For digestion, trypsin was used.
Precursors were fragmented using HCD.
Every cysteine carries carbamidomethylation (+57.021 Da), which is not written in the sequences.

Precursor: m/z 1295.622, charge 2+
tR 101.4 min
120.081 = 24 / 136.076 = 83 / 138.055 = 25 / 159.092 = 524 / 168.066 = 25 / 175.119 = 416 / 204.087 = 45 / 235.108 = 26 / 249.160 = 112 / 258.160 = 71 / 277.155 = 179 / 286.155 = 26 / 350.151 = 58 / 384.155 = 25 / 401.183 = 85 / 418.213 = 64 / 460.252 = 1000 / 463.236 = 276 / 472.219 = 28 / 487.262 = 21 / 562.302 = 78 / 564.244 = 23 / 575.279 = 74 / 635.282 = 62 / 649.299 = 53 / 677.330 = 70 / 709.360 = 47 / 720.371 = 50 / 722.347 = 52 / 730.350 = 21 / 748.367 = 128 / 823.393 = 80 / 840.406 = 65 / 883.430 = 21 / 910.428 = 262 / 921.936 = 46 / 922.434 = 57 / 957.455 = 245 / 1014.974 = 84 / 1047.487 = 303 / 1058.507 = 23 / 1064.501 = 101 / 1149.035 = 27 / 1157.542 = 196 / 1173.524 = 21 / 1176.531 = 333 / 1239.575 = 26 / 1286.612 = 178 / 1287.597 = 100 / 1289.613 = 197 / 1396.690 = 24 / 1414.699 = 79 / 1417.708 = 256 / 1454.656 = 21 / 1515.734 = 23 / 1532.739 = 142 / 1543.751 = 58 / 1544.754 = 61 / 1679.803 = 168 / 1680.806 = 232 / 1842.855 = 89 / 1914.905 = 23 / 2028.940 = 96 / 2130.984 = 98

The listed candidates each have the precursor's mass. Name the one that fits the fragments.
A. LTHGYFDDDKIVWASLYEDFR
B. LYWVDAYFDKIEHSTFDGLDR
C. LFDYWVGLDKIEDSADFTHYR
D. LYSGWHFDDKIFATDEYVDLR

The answer is B. Matches among the b and y ions: 1 for A, 32 for B, 2 for C and 3 for D.

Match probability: 99%
Fragment ions: 120.08 F immonium, 136.08 Y immonium, 159.09 W immonium, 175.12 y1, 235.11 internal AY, 249.16 a2, 258.16 internal WV-28, 277.16 b2, 286.16 internal WV, 350.15 internal YW, 401.18 internal WVD, 460.25 y4, 463.24 b3, 472.22 internal WVDA, 562.30 b4, 564.24 internal YWVD, 575.28 y5, 677.33 b5, 709.36 y12^2, 720.37 a6, 722.35 y6, 730.35 b6-18, 748.37 b6, 823.39 y7, 840.41 y14^2, 910.43 y8, 921.94 y15^2, 922.43 y15^2 13C, 957.46 y16^2, 1014.97 y17^2, 1047.49 y9, 1058.51 b8, 1064.50 y18^2, 1149.04 y19-17^2, 1157.54 y19^2, 1173.52 b9, 1176.53 y10, 1286.61 precursor-18^2, 1289.61 y11, 1396.69 b11-18, 1414.70 b11, 1417.71 y12, 1532.74 y13, 1543.75 b12, 1544.75 b12 13C, 1679.80 y14, 1680.81 b13, 1842.86 y15, 2028.94 y17, 2130.98 b17